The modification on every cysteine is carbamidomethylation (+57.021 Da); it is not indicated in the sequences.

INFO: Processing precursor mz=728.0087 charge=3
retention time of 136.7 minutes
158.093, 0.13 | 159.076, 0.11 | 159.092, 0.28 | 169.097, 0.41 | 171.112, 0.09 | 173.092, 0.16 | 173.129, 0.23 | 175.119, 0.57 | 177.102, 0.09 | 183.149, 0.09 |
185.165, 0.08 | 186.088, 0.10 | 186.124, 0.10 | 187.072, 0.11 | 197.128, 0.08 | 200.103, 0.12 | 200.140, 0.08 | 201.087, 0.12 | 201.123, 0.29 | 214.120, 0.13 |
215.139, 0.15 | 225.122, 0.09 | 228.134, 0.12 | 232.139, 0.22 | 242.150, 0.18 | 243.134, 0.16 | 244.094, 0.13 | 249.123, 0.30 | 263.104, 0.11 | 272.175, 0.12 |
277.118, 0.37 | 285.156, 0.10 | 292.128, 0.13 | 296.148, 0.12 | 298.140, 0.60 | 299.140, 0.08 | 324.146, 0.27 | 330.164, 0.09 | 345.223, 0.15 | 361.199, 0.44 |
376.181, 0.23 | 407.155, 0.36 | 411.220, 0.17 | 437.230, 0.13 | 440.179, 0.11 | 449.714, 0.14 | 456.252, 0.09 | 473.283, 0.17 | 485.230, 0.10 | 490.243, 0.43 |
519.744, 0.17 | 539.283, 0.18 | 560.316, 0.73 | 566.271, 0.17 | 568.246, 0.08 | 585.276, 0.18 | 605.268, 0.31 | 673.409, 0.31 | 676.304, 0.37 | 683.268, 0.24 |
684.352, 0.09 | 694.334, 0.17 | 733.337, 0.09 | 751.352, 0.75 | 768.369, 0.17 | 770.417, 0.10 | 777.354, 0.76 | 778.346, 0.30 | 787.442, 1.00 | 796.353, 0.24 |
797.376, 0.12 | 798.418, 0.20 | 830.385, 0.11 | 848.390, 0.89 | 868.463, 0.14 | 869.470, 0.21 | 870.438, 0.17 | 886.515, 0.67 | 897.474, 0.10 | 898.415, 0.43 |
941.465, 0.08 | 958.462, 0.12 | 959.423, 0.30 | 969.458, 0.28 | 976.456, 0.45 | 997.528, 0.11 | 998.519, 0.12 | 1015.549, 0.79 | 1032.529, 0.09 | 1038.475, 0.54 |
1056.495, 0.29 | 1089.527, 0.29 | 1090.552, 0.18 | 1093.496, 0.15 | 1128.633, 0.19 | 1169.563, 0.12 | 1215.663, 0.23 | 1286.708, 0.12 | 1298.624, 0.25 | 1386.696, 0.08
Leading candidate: FEYQDIPAELQATADEWR [high, 99%]
Monoisotopic mass: 2181.0015 Da; Bond coverage: 14 of 17; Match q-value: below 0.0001; Taxon: Cupriavidus metallidurans; Observed mass: 2181.004 Da
Peak annotations:
  175.119 y1
  361.199 y2
  490.243 y3
  605.268 y4
  676.304 y5
  777.354 y6
  848.390 y7
  976.456 y8
  1089.527 y9
  277.118 b2
  440.179 b3
  568.246 b4
  683.268 b5
  796.353 b6
  1093.496 b9
  158.093 y1-NH3
  830.385 y7-H2O
  959.423 y8-NH3
  778.346 b6-H2O
  249.123 a2
  298.140 internal PAE
  407.155 internal YQD
  539.283 internal PAELQ
  159.092 Imm-W
Likely also present: HWIEQGFASLEVNLSQLGR (3+), giving y2 232.139, b2 324.146, y3 345.223, b3 437.230, y4 473.283, y5 560.316, b4 566.271, b5 694.334, b6 751.352, y7 787.442, y8 886.515, b7 898.415, b8 969.458, y9 1015.549, b9 1056.495, y10 1128.633, y11 1215.663, y12 1286.708, b11 1298.624

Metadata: The sample is from Cupriavidus metallidurans CH34. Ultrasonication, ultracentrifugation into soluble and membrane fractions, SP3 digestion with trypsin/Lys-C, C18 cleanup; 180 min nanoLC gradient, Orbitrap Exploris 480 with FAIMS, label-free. The sample: medium: Tris-buffered mineral salt medium with sodium gluconate. The peptides result from digestion with trypsin. Instrument used: Orbitrap Exploris 480. Fragmentation used: HCD.